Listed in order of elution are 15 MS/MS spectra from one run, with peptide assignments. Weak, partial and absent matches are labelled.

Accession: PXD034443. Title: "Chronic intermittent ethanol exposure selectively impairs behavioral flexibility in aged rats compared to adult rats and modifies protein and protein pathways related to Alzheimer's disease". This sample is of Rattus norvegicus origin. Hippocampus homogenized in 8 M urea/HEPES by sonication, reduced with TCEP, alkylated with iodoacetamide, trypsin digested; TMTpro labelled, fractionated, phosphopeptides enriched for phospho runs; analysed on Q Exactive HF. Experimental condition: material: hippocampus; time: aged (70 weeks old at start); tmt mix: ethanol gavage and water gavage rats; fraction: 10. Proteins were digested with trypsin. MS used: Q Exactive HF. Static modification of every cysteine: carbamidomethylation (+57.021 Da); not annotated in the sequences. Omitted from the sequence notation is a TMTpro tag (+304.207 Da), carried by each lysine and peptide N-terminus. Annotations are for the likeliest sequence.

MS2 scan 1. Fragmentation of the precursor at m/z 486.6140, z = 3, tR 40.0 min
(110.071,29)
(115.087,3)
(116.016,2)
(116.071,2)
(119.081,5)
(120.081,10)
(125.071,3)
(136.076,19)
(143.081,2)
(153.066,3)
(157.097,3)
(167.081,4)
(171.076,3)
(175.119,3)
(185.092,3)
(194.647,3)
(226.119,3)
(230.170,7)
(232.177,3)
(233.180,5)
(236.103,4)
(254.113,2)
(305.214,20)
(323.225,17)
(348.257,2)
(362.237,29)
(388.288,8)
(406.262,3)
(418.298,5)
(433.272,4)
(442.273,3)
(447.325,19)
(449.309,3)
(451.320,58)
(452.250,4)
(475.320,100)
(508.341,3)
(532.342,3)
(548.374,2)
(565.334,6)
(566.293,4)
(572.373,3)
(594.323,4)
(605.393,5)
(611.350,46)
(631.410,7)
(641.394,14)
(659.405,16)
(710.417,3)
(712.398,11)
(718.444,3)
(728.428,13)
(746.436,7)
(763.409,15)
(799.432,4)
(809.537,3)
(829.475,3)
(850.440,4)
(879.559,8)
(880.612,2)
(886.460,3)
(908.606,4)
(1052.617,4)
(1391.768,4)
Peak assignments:
451.32,y1
611.35,y2
712.40,y3
799.43,y4
886.46,y5
362.24,b1
475.32,b2
572.37,b3
659.41,b4
746.44,b5
594.32,y2-NH3
641.39,b4-H2O
728.43,b5-H2O
829.48,b6-H2O
447.33,a2
631.41,a4
718.44,a5
157.10,internal-PS-CO
167.08,internal-PS-H2O
185.09,internal-PS
305.21,intact tag
Possible sequences:
- GLPSSTCK (prob. 99%)
Modified residues: only the fixed ones
Molecular formula: C50[13C]14H110N12[15N]4O19S
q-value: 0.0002
Protein's organism: Rattus norvegicus

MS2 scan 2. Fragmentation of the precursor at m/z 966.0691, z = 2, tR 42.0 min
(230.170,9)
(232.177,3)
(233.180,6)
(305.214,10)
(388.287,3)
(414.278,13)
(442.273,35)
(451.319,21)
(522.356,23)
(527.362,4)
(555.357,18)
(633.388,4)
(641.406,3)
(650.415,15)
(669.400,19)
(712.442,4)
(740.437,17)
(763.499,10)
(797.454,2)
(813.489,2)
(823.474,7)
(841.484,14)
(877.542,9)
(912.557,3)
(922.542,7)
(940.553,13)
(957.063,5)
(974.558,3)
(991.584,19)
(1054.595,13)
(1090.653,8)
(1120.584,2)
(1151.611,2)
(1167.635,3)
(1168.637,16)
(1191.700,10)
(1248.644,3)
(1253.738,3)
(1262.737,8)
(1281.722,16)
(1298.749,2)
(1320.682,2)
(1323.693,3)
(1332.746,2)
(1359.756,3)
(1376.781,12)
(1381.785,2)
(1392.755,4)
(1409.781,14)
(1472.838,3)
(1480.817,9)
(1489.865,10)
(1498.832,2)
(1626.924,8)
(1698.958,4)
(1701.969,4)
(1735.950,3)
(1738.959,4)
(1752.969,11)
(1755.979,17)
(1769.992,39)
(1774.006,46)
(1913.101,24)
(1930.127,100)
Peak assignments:
451.32,y1
522.36,y2
650.42,y3
763.50,y4
877.54,y5
991.58,y6
1090.65,y7
1191.70,y8
1262.74,y9
1376.78,y10
1489.87,y11
442.27,b1
555.36,b2
669.40,b3
740.44,b4
841.48,b5
940.55,b6
1054.60,b7
1168.64,b8
1281.72,b9
1409.78,b10
1480.82,b11
633.39,y3-NH3
974.56,y6-NH3
1359.76,y10-NH3
1472.84,y11-NH3
823.47,b5-H2O
922.54,b6-H2O
1151.61,b8-NH3
1392.76,b10-NH3
414.28,a1
527.36,a2
641.41,a3
712.44,a4
813.49,a5
912.56,a6
1381.79,a10
957.06,p-H2O^2+
305.21,intact tag
Possible sequences:
- HLNATVNNLQAK (prob. 99%)
Modified residues: only the fixed ones
Molecular formula: C72[13C]14H145N21[15N]4O24
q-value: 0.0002
Protein's organism: Rattus norvegicus

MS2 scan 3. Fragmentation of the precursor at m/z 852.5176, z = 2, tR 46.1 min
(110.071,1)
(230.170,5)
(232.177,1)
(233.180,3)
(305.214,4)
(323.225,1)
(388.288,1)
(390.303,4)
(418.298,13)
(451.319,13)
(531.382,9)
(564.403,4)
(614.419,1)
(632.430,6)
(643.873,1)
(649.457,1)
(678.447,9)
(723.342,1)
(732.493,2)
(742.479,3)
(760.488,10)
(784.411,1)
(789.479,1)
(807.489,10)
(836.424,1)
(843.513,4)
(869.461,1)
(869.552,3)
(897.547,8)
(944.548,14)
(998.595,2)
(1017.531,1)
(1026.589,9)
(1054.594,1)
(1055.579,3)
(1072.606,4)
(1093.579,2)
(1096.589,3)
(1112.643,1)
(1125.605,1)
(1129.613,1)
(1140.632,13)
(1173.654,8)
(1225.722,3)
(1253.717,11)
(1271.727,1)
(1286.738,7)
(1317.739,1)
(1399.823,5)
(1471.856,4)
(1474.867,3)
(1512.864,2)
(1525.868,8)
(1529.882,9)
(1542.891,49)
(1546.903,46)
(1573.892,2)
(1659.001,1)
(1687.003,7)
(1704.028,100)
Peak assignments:
451.32,y1
564.40,y2
678.45,y3
807.49,y4
944.55,y5
1072.61,y6
1173.65,y7
1286.74,y8
643.87,y8^2+
418.30,b1
531.38,b2
632.43,b3
760.49,b4
897.55,b5
1026.59,b6
1140.63,b7
1253.72,b8
789.48,y4-H2O
1054.59,y6-H2O
1055.58,y6-NH3
614.42,b3-H2O
742.48,b4-H2O
390.30,a1
732.49,a4
869.55,a5
998.60,a6
1112.64,a7
1225.72,a8
843.51,p-H2O^2+
1704.03,p
110.07,H immonium
305.21,intact tag
Possible sequences:
- LLTQHENIK (prob. 99%)
Modified residues: only the fixed ones
Molecular formula: C64[13C]14H132N16[15N]4O21
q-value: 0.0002
Protein's organism: Rattus norvegicus

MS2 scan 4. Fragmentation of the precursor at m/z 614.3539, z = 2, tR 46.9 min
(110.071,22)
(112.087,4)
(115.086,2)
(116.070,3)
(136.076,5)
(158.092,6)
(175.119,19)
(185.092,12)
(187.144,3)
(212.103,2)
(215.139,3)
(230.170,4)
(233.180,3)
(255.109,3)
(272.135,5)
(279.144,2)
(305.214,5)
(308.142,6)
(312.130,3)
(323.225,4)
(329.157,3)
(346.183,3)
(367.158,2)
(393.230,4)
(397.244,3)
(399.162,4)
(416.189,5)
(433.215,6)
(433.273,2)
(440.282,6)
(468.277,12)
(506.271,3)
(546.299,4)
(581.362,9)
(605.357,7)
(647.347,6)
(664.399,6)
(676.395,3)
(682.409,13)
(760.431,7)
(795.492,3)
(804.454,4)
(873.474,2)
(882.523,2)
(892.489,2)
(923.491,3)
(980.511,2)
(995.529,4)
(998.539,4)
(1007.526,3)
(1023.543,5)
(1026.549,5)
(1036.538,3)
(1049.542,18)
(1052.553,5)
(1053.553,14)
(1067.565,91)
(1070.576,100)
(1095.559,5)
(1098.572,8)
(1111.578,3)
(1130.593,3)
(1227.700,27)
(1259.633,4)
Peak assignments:
175.12,y1
346.18,y3
433.22,y4
546.30,y5
647.35,y6
760.43,y7
468.28,b1
581.36,b2
682.41,b3
795.49,b4
882.52,b5
158.09,y1-NH3
272.14,y2-NH3
329.16,y3-NH3
416.19,y4-NH3
664.40,b3-H2O
440.28,a1
1227.70,p
112.09,R-NH3 immonium
136.08,Y immonium
305.21,intact tag
Possible sequences:
- YITISGNR (prob. 99%)
Modified residues: only the fixed ones
Molecular formula: C48[13C]7H91N13[15N]2O16
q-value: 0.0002

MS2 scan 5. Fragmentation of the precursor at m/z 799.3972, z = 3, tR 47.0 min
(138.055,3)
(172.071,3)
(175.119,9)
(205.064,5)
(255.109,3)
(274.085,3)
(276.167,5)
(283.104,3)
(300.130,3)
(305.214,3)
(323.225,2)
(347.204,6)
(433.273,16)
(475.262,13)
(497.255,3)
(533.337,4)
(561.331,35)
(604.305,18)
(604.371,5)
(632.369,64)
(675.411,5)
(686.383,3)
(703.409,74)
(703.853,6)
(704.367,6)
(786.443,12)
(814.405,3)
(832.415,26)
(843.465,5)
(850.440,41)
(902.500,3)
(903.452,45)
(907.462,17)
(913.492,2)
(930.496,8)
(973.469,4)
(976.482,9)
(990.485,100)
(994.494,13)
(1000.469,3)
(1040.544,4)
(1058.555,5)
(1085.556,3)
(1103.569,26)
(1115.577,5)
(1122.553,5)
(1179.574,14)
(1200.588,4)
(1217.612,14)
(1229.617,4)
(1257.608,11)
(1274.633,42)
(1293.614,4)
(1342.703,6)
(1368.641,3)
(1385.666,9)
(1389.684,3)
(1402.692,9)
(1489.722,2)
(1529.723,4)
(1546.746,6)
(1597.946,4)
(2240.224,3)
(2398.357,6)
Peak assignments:
175.12,y1
276.17,y2
347.20,y3
475.26,y4
604.31,y5
832.42,y7
903.45,y8
990.49,y9
1103.57,y10
1217.61,y11
1274.63,y12
1402.69,y13
1489.72,y14
1546.75,y15
433.27,b1
561.33,b2
632.37,b3
703.41,b4
850.44,b5
907.46,b6
994.49,b7
1122.55,b8
1179.57,b9
1293.61,b10
814.41,y7-H2O
1085.56,y10-H2O
1200.59,y11-NH3
1257.61,y12-NH3
1385.67,y13-NH3
1529.72,y15-NH3
686.38,b4-NH3
786.44,b5-CH4SO
843.47,b6-CH4SO
930.50,b7-CH4SO
976.48,b7-H2O
1058.56,b8-CH4SO
1115.58,b9-CH4SO
1229.62,b10-CH4SO
1342.70,b11-CH4SO
1389.68,b11-NH3
533.34,a2
604.37,a3
675.41,a4
172.07,internal-GN
205.06,internal-M(ox)G
300.13,internal-QGN
305.21,intact tag
Possible sequences:
- QQAAM(ox)GSQGNLSAEVEQATR (prob. 99%)
Modified residues: oxidation on M5
Molecular formula: C90[13C]7H163N29[15N]2O37S
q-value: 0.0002

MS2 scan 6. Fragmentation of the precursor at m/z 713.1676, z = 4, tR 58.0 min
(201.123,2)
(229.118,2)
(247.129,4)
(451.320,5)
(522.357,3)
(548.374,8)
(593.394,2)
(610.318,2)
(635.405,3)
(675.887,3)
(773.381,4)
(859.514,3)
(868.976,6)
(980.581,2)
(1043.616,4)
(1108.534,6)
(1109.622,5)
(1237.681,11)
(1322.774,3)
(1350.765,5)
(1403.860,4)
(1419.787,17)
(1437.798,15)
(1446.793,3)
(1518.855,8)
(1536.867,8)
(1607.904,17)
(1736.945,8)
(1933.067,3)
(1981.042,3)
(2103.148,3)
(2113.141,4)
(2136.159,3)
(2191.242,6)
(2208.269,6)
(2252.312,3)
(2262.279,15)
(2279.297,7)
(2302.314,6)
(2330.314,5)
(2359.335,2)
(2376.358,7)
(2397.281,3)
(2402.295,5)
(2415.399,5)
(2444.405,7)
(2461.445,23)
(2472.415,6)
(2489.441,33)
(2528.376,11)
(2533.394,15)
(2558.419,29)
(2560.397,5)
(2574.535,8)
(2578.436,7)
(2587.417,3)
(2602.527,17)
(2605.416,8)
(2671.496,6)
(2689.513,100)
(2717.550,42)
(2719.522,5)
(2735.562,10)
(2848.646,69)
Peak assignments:
247.13,y2
1446.79,y14
2113.14,y21
1403.86,b8
229.12,y2-H2O
2191.24,b16-H2O
2262.28,b17-H2O
2359.34,b18-H2O
2472.42,b19-H2O
1350.77,b21-H2O^2+
Possible sequences:
- KGPASPTRPAAPRPSEAPLLDL (prob. 60%)

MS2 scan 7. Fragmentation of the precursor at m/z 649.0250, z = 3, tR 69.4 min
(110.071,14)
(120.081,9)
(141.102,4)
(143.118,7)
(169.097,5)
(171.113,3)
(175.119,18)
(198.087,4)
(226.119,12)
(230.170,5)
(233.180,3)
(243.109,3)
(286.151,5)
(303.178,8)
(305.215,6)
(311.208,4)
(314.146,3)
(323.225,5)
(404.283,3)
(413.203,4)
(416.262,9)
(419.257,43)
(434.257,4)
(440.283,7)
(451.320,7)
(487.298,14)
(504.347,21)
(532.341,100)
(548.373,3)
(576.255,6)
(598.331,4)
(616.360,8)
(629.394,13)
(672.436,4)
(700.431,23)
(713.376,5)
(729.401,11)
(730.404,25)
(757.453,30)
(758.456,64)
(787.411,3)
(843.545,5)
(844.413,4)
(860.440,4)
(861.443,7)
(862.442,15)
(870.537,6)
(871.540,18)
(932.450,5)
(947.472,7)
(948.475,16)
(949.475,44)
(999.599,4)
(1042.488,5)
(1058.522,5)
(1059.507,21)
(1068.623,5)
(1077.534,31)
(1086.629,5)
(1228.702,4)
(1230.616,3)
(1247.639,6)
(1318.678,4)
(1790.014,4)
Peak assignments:
175.12,y1
303.18,y2
416.26,y3
487.30,y4
729.40,y6
860.44,y7
947.47,y8
419.26,b1
532.34,b2
629.39,b3
700.43,b4
757.45,b5
870.54,b6
286.15,y2-NH3
598.33,y5-NH3
504.35,a2
672.44,a4
141.10,internal-PA-CO
143.12,internal-GL-CO
169.10,internal-PA
171.11,internal-GL
226.12,internal-PAG
243.11,internal-NQ
314.15,internal-NQA
305.22,intact tag
Possible sequences:
- NIPAGLQSMNQALQR (prob. 99%)
Modified residues: only the fixed ones
Molecular formula: C76[13C]7H142N24[15N]2O25S
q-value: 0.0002
Protein's organism: Rattus norvegicus

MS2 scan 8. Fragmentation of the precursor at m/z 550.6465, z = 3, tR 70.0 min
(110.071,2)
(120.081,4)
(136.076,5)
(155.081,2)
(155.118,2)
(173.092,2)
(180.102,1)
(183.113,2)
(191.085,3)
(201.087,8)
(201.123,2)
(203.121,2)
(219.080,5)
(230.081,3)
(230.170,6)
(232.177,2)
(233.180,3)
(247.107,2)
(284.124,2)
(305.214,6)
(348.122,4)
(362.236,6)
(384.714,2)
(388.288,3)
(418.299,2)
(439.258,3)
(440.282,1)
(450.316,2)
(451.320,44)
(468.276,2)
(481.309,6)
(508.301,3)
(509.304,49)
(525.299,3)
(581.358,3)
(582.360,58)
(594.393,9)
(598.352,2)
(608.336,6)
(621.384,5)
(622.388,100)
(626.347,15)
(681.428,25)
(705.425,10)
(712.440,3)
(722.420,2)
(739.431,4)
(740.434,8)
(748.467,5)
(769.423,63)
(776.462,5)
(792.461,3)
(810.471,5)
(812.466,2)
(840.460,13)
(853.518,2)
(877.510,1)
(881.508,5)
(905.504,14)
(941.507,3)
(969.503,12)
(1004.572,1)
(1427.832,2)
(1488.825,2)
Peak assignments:
451.32,y1
582.36,y2
681.43,y3
810.47,y4
881.51,y5
362.24,b1
509.30,b2
622.39,b3
769.42,b4
840.46,b5
969.50,b6
792.46,y4-H2O
705.43,b4-CH4SO
776.46,b5-CH4SO
905.50,b6-CH4SO
1004.57,b7-CH4SO
481.31,a2
594.39,a3
812.47,a5
941.51,a6
173.09,internal-AE-CO
191.09,internal-M(ox)A-CO
201.09,internal-AE
219.08,internal-M(ox)A
348.12,internal-M(ox)AE
120.08,F immonium
305.21,intact tag
Possible sequences:
- GFIM(ox)AEVMK (prob. 99%)
Modified residues: oxidation on M4
Molecular formula: C62[13C]14H126N12[15N]4O19S2
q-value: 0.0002

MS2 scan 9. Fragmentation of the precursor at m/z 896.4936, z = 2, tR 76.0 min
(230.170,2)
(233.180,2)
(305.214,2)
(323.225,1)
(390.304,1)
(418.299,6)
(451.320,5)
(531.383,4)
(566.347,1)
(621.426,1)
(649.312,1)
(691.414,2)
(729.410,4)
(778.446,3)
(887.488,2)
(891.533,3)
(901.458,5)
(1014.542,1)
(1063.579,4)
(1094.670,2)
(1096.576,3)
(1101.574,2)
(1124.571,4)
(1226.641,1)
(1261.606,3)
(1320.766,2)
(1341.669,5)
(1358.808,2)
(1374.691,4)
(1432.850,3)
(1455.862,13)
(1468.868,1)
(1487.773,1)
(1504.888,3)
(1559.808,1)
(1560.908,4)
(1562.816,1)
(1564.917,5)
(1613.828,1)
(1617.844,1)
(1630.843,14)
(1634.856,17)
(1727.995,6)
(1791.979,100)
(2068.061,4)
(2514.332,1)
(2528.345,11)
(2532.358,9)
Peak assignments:
451.32,y1
566.35,y2
729.41,y3
901.46,y5
1014.54,y6
1101.57,y7
1261.61,y8
1374.69,y9
418.30,b1
531.38,b2
691.41,b3
778.45,b4
891.53,b5
1063.58,b7
1226.64,b8
1341.67,b9
390.30,a1
887.49,p-H2O^2+
1791.98,p
305.21,intact tag
Possible sequences:
- LLCSIGDYDK (prob. 99%)
Modified residues: only the fixed ones
Molecular formula: C67[13C]14H132N14[15N]4O24S
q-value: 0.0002
Further peaks fit a co-eluting peptide: KDELPELAGPALSTVPPASLKPAASGR, charge 4, m/z 897.03; its peaks: b4 1094.67, b6 1320.77, y11 1358.81, y12 1455.86, b8 1504.89

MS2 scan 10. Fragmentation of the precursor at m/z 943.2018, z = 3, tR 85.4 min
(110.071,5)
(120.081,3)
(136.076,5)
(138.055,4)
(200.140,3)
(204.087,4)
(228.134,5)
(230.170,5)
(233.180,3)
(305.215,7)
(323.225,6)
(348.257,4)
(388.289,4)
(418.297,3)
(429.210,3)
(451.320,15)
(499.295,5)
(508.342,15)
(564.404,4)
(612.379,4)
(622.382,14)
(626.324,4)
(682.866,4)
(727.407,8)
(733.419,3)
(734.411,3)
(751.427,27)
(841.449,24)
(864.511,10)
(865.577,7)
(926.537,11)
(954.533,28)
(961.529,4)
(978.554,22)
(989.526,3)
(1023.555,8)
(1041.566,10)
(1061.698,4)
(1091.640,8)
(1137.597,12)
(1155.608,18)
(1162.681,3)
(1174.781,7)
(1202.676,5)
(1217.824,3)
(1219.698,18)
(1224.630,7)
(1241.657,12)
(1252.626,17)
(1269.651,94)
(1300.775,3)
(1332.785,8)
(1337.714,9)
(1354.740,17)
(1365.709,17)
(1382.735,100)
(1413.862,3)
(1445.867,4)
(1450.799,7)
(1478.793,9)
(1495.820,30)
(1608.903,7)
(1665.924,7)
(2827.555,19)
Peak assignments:
451.32,y1
508.34,y2
622.38,y3
751.43,y4
864.51,y5
978.55,y6
1091.64,y7
1162.68,y8
1219.70,y9
1332.79,y10
1445.87,y11
499.30,b2
612.38,b3
727.41,b4
841.45,b5
954.53,b6
1041.57,b7
1155.61,b8
1269.65,b9
1382.74,b10
1495.82,b11
1608.90,b12
1665.92,b13
733.42,y4-H2O
961.53,y6-NH3
1202.68,y9-NH3
1023.56,b7-H2O
1137.60,b8-H2O
1252.63,b9-NH3
626.32,b9-H2O^2+
1365.71,b10-NH3
682.87,b10-H2O^2+
1478.79,b11-NH3
926.54,a6
1241.66,a9
1354.74,a10
200.14,internal-NI-CO
228.13,internal-NI
429.21,internal-NISN
110.07,H immonium
305.22,intact tag
Possible sequences:
- GHLDNISNNLLIGAINIENGK (prob. 99%)
Modified residues: only the fixed ones
Molecular formula: C111[13C]14H209N31[15N]4O38
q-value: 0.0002
Protein's organism: Rattus norvegicus

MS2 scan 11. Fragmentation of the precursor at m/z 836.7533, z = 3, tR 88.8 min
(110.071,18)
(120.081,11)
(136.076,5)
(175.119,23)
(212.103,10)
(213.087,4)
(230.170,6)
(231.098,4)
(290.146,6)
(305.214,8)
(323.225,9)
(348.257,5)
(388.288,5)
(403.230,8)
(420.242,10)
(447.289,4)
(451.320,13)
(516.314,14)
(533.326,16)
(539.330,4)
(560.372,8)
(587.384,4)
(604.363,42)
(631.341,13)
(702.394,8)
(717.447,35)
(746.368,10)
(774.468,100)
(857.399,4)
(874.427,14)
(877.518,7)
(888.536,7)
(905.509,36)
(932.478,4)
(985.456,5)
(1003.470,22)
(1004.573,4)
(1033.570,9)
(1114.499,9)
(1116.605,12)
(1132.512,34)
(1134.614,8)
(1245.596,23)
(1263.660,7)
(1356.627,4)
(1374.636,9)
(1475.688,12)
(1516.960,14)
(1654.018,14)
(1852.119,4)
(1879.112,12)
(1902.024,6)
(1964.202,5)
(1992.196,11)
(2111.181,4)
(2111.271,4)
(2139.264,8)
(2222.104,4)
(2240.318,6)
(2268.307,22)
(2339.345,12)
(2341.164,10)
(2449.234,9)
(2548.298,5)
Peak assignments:
175.12,y1
290.15,y2
403.23,y3
516.31,y4
631.34,y5
746.37,y6
874.43,y7
1003.47,y8
1132.51,y9
1245.60,y10
1374.64,y11
1475.69,y12
420.24,b1
533.33,b2
604.36,b3
717.45,b4
774.47,b5
905.51,b6
1033.57,b7
1134.61,b8
1263.66,b9
857.40,y7-NH3
985.46,y8-H2O
1114.50,y9-H2O
1356.63,y11-H2O
1116.61,b8-H2O
877.52,a6
213.09,internal-TE-H2O
231.10,internal-TE
305.21,intact tag
Possible sequences:
- DIALGMQTEIEEQDDILDR (prob. 99%)
Modified residues: only the fixed ones
Molecular formula: C99[13C]7H175N25[15N]2O40S
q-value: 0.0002
Protein's organism: Rattus norvegicus

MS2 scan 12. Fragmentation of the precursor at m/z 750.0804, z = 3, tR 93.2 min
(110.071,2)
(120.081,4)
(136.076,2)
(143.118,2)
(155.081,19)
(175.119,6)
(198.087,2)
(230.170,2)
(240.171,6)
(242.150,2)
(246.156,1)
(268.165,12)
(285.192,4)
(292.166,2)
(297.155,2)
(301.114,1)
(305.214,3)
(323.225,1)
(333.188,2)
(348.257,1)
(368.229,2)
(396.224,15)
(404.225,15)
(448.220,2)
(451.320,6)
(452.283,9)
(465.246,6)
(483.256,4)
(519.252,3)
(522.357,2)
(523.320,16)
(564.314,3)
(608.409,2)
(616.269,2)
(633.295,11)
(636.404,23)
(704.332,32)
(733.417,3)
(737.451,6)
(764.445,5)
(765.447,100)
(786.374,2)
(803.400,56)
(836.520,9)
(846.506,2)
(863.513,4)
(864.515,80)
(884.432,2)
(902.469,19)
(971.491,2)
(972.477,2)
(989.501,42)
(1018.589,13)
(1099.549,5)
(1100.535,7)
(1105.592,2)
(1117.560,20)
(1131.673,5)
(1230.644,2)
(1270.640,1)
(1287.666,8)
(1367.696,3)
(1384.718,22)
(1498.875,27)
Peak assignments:
175.12,y1
246.16,y2
333.19,y3
404.23,y4
519.25,y5
633.30,y6
704.33,y7
803.40,y8
902.47,y9
989.50,y10
1117.56,y11
1230.64,y12
1287.67,y13
1384.72,y14
452.28,b1
523.32,b2
636.40,b3
765.45,b4
864.52,b5
1018.59,b7
1131.67,b8
616.27,y6-NH3
786.37,y8-NH3
971.49,y10-H2O
972.48,y10-NH3
1099.55,y11-H2O
1100.54,y11-NH3
1270.64,y13-NH3
1367.70,y14-NH3
846.51,b5-H2O
608.41,a3
737.45,a4
836.52,a5
155.08,internal-PG
242.15,internal-LQ
268.17,internal-PGL
301.11,internal-AND
396.22,internal-PGLQ
483.26,internal-PGLQS
120.08,F immonium
305.21,intact tag
Possible sequences:
- FALEVPGLQSVVANDASAR (prob. 99%)
Modified residues: only the fixed ones
Molecular formula: C93[13C]7H163N25[15N]2O31
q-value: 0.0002
Protein's organism: Rattus norvegicus

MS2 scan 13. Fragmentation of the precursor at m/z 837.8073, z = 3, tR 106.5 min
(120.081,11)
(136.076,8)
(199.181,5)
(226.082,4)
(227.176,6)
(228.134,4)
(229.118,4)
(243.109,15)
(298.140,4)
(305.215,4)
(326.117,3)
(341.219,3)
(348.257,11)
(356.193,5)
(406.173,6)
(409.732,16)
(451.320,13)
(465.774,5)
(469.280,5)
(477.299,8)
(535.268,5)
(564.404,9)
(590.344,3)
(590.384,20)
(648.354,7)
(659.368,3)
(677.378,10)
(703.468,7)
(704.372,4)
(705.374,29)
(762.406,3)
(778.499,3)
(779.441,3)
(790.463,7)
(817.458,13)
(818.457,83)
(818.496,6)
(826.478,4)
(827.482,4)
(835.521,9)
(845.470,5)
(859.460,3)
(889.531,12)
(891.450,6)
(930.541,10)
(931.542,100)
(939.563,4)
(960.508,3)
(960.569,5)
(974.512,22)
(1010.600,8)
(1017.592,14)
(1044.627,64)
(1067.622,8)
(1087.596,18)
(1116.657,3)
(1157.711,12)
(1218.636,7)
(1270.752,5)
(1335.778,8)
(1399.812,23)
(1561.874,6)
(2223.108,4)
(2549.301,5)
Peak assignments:
451.32,y1
564.40,y2
778.50,y4
835.52,y5
590.34,b3
677.38,b4
845.47,b6
974.51,b7
1087.60,b8
1218.64,b9
818.50,y5-NH3
659.37,b4-H2O
305.22,intact tag
Possible sequences:
- GDLSPAELMMLTIGDVIK (prob. 90%)
Modified residues: only the fixed ones
Molecular formula: C99[13C]14H193N21[15N]4O33S2
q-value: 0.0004

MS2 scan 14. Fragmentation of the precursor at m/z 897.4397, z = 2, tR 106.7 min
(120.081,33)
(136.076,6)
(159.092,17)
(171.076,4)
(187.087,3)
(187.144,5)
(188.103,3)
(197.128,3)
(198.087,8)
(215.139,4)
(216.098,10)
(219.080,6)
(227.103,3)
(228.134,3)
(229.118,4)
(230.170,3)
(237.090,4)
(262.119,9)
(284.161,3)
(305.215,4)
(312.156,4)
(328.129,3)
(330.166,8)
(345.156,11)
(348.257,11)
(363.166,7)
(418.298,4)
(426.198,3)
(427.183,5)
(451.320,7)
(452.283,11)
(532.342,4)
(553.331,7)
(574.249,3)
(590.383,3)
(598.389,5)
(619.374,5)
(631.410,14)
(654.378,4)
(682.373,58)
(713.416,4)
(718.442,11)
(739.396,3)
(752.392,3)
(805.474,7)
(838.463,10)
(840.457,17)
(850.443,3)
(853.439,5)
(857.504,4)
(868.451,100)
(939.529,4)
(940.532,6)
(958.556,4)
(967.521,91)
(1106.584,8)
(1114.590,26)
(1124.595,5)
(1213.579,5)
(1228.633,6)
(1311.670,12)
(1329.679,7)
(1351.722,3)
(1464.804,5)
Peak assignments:
237.09,y2
452.28,b1
553.33,b2
682.37,b3
868.45,b4
967.52,b5
1114.59,b6
1228.63,b7
1329.68,b8
219.08,y2-H2O
850.44,b4-H2O
1311.67,b8-H2O
654.38,a3
840.46,a4
939.53,a5
187.14,internal-TI-CO
188.10,internal-NT-CO
197.13,internal-TI-H2O
198.09,internal-NT-H2O
215.14,internal-TI
216.10,internal-NT
229.12,internal-ID
262.12,internal-FN
312.16,internal-TID-H2O
330.17,internal-TID
345.16,internal-FNT-H2O
363.17,internal-FNT
120.08,F immonium
159.09,W immonium
305.22,intact tag
Possible sequences:
- FTEWVFNTIDMS (prob. 99%)
Modified residues: only the fixed ones
Molecular formula: C77[13C]7H121N15[15N]2O24S
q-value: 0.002

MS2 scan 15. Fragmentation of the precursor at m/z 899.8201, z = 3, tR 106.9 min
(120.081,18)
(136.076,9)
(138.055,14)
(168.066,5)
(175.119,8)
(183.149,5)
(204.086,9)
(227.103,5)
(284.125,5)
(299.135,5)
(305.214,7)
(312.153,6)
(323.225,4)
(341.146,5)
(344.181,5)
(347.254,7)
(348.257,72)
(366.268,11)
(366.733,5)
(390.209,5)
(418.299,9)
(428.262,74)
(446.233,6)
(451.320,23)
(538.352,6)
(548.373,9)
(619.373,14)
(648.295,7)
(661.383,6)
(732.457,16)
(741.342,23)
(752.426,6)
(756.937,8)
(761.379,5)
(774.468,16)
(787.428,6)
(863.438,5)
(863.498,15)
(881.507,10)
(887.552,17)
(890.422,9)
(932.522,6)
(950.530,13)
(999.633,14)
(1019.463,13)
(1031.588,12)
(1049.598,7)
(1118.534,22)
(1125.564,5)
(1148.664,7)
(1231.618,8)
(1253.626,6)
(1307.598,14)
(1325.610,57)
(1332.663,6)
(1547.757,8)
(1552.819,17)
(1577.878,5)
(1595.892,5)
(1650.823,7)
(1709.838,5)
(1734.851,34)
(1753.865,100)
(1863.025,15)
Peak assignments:
344.18,y3
741.34,y8
418.30,b1
661.38,b3
774.47,b4
887.55,b5
305.21,intact tag
Possible sequences:
- LDQILLNGNNITMLVPGGEGPEV (prob. 90%)
Modified residues: only the fixed ones
Molecular formula: C112[13C]7H198N28[15N]2O38S
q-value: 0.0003